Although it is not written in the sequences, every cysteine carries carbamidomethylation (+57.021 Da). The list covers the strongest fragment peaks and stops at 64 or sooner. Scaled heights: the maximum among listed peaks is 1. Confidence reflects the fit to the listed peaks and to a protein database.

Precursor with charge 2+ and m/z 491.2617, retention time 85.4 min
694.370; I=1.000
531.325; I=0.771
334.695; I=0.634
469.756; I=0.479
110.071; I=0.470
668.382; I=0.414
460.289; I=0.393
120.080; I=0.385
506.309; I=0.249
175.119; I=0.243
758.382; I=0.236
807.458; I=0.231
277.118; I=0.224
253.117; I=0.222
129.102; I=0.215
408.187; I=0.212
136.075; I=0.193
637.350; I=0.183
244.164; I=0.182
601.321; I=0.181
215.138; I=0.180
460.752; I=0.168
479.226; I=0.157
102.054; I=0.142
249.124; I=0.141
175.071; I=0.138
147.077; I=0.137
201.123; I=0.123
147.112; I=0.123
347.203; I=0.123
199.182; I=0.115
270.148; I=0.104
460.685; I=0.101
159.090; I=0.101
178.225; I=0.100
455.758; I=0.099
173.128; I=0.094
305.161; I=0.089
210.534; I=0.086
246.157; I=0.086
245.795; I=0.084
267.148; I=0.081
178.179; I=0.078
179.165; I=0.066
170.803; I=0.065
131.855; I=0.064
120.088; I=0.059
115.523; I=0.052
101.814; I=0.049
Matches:
1. SSLGMALFR (confidence 99%)
PTMs: none
Theoretical neutral mass: 980.5113 Da
Precursor mass error: -2.5 ppm
Matched intensity: 27%
Bonds covered: 5 of 8
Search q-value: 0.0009
Neutral mass: 980.509 Da
Order taken from the database: A6-F8
Fragment annotation:
175.119,y1
506.309,y4
637.350,y5
694.370,y6
807.458,y7
175.071,b2
305.161,y2-17
270.148,b3-18
147.077,a2
120.080,F immonium

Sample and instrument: Source organism: Homo sapiens. Sample details: material: retinal pigment epithelium, organelle-enriched fraction; clinical group: early AMD (Minnesota Grading System stage 2). Protease for the digest: trypsin. What were the spectra measured on? Orbitrap Fusion Lumos.